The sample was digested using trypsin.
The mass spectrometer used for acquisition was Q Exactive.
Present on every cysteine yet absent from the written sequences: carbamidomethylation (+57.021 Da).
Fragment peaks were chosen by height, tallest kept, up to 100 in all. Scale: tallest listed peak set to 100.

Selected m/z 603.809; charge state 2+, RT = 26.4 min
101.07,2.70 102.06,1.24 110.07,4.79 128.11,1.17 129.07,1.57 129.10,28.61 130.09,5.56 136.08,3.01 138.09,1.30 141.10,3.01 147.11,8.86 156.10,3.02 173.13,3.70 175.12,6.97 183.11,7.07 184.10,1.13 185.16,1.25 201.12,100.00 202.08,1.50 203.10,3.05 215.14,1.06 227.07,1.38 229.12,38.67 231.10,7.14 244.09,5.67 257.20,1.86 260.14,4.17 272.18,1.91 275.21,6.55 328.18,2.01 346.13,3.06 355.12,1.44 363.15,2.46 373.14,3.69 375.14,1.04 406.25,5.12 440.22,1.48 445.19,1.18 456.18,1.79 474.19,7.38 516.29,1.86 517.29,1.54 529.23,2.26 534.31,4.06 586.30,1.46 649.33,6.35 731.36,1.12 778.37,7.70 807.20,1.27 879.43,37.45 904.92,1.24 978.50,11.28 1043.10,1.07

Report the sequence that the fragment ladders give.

The precursor sits at m/z 603.809 with charge 2+, so the neutral mass is 1205.603 Da.

y series, C-terminal residue first, counted from water plus a proton (19.018):
y1 147.11: +128.09 = K
y2 275.21: +128.10 = K
y3 406.25: +131.04 = M
y4 534.31: +128.06 = Q
y5 649.33: +115.02 = D
y6 778.37: +129.04 = E
y7 879.43: +101.06 = T
y8 978.50: +99.07 = V
From the final y ion to the whole peptide (MH+): 228.11 = a gap that may be D + L/I, or E + V, or M + P (this step gives no order)

Take a proton (1.007) as the start and read the b series from the N-terminus:
b2 229.12: +228.11 = a gap that may be D + L/I, or E + V, or M + P (this step gives no order)
b3 328.18: +99.06 = V

Combined: (228.11 Da)VTEDQMKK. These steps give only the mass of each gap.

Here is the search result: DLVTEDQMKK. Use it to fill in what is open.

DL weighs 228.111, for the gap of 228.11.
Total: 1205.596 Da calculated, 1205.603 Da from the precursor.

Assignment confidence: firm, 99%
Marked peaks: 101.07: Q immonium, 102.06: E immonium, 129.10: y1-H2O, 130.09: y1-NH3, 147.11: y1, 201.12: a2, 203.10: internal TE-CO, 229.12: b2, 231.10: internal TE, 244.09: internal DQ, 257.20: y2-H2O, 260.14: internal MK, 275.21: y2, 328.18: b3, 346.13: internal TED, 355.12: internal EDQ-H2O, 373.14: internal EDQ, 375.14: internal DQM, 406.25: y3, 440.22: y7^2, 445.19: internal VTED, 474.19: internal TEDQ, 516.29: y4-H2O, 517.29: y4-NH3, 534.31: y4, 649.33: y5, 778.37: y6, 879.43: y7, 978.50: y8